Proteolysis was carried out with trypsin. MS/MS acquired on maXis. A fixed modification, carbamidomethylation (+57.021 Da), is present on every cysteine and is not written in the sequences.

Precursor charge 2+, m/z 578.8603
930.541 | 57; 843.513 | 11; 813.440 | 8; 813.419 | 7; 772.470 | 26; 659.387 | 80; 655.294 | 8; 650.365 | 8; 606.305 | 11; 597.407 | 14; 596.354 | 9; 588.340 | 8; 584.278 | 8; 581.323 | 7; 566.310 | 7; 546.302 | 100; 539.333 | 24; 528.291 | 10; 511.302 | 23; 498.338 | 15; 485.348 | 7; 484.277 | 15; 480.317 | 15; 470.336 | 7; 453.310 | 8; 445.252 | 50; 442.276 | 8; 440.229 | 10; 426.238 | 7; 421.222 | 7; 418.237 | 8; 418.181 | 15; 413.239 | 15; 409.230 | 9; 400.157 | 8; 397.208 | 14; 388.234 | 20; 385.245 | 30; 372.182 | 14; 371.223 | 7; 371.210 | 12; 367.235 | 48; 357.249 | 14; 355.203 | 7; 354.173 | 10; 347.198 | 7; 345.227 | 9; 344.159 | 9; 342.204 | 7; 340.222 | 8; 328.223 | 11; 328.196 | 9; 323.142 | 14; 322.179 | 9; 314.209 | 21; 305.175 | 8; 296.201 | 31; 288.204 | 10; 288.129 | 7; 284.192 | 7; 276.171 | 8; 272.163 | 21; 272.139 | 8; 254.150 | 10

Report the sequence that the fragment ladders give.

The neutral mass of the precursor (m/z 578.8603, 2+) is 1155.706 Da.

y series, read from the C-terminus, starting from water plus a proton (19.018):
y? 388.234: +369.216 = a gap (residues unknown)
y? 445.252: +57.018 = G
y? 546.302: +101.050 = T
y? 659.387: +113.085 = L/I
y? 772.470: +113.083 = L/I
y? 843.513: +71.043 = A
y? 930.541: +87.028 = S
Subtract the last y ion from the whole peptide (MH+): 226.17 = tentatively L/I + L/I

The b ions, taken from the N-terminus, build up from a proton (1.007):
b? 314.209: +313.202 = a gap (residues unknown)
b? 385.245: +71.036 = A
b? 498.338: +113.093 = L/I

From these steps alone: <226.17>SALLTG<369.216>. Mass does not tell L from I, so L stands for either.

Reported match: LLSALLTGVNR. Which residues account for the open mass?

The gap of 226.17 is LL, calculated 226.168.
The gap of 369.216 is VNR, calculated 369.212.
Peptide mass: 1155.698 Da (calculated).

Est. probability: 99%
Fragment matches: y5+ 546.302; y6+ 659.387; y9+ 930.541; y4+ 445.252; b4-H2O+ 367.235; b3-H2O+ 296.201; b4+ 385.245; y7+ 772.470; int(LSA) 272.163; b3+ 314.209; y3+ 388.234; b5-H2O+ 480.317; b5+ 498.338; a4+ 357.249; y3-NH3+ 371.210; y8+ 843.513; int(LLT) 328.223; int(LSA-H2O) 254.150; y5-H2O+ 528.291; y2-NH3+ 272.139; a5+ 470.336